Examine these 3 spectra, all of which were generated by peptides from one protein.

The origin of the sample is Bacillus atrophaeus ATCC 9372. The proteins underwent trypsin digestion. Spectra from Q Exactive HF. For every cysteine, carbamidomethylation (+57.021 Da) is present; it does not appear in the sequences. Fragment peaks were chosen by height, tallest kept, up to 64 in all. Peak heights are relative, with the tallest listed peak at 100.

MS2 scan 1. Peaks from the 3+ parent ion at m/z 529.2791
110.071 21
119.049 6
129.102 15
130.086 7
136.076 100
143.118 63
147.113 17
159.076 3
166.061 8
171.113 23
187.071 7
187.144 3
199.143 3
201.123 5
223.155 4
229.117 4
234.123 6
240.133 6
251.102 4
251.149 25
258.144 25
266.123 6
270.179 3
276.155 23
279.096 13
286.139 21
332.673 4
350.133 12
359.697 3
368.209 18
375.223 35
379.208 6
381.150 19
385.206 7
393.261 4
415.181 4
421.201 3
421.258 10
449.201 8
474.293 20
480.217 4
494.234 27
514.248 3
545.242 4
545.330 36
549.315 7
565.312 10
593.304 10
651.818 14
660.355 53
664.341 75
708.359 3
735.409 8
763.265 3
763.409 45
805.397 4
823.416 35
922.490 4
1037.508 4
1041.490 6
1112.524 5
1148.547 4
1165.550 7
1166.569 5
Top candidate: AVIHQDVYDAVVEK (very high)
Explained peaks:
immonium H	110.071
y1-H2O	129.102
y1-NH3	130.086
immonium Y	136.076
a2	143.118
y1	147.113
int DA-CO	159.076
b2	171.113
int DA	187.071
int VV	199.143
int VE-CO	201.123
int IH-CO	223.155
int VE	229.117
int YD-CO	251.102
int IH	251.149
y2-H2O	258.144
int HQ	266.123
int AVV	270.179
y2	276.155
int YD	279.096
int DAV	286.139
b6 2+	332.673
int YDA	350.133
y3	375.223
int IHQ	379.208
int HQD	381.150
int DAVV	385.206
a4	393.261
b4	421.258
int VYDA	449.201
y4	474.293
int HQDV	480.217
int IHQD	494.234
y5	545.330
b5	549.315
y11 2+	651.818
y6	660.355
b6	664.341
y12 2+	708.359
a7	735.409
b7	763.409
y7-H2O	805.397
y7	823.416
y8	922.490
y9	1037.508
b9	1041.490
b10	1112.524
y10-NH3	1148.547

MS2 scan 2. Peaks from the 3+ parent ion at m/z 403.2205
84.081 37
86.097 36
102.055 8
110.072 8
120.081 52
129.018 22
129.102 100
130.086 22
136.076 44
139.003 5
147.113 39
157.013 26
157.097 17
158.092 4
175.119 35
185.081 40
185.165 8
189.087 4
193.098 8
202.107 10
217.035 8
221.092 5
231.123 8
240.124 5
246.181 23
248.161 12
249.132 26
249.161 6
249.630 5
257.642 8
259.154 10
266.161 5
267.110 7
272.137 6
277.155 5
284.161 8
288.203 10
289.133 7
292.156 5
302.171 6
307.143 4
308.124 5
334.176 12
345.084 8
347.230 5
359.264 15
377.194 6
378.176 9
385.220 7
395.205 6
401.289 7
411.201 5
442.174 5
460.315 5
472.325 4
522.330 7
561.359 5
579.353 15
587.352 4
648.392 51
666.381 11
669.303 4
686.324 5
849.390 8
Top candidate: KHEFSGYLVK (very high)
Explained peaks:
immonium K-NH3	84.081
immonium L/I	86.097
immonium E	102.055
immonium H	110.072
immonium F	120.081
y1-H2O	129.102
y1-NH3	130.086
immonium Y	136.076
y1	147.113
y2	246.181
b2-NH3	249.132
b2	266.161
int SGY	308.124
int GYL	334.176
y3	359.264
b3-H2O	377.194
b3-NH3	378.176
b3	395.205
y4	522.330
y5	579.353
y6	666.381
b6-NH3	669.303
b6	686.324
b7	849.390
Likely co-fragmented peptide: GVSTLVTK, charge 2, m/z 402.74; its peaks: b2 157.097, y2 248.161, y3 347.230, y4 460.315, y5 561.359, y6 648.392

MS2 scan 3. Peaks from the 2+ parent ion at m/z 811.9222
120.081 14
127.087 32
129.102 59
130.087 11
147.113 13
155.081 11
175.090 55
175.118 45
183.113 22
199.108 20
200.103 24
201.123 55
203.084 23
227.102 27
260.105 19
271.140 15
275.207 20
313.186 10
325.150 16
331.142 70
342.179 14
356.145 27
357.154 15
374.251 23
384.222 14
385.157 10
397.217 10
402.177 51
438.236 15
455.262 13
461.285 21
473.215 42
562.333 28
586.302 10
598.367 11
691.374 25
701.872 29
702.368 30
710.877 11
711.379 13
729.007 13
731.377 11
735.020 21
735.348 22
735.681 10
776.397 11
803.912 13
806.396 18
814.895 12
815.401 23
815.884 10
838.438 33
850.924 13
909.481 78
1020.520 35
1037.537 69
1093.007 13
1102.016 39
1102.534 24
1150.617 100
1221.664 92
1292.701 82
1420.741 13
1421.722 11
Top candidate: AMQAALQAFETWKK (very high)
Explained peaks:
immonium F	120.081
y1-H2O	129.102
y1-NH3	130.087
y1	147.113
a2	175.090
int QA	200.103
b2	203.084
int MQ	260.105
int QAA	271.140
y2	275.207
int ALQ	313.186
b3	331.142
int QAAL	384.222
b4-NH3	385.157
b4	402.177
y3	461.285
b5	473.215
y4	562.333
b6	586.302
y5	691.374
y12-H2O 2+	701.872
y12-NH3 2+	702.368
y12 2+	710.877
y12 2+ iso1	711.379
y13 2+	776.397
y6	838.438
y7	909.481
y8-NH3	1020.520
y8	1037.537
y9	1150.617
y10	1221.664
y11	1292.701
y12	1420.741

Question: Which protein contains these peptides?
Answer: 1-pyrroline-5-carboxylate dehydrogenase (rocA, A0ABM5LUC8).

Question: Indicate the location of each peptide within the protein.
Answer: AMQAALQAFETWKK (78-91), KHEFSGYLVK (112-121), AVIHQDVYDAVVEK (326-339).

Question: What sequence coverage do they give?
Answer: 38 of 515 amino acid residues (7%).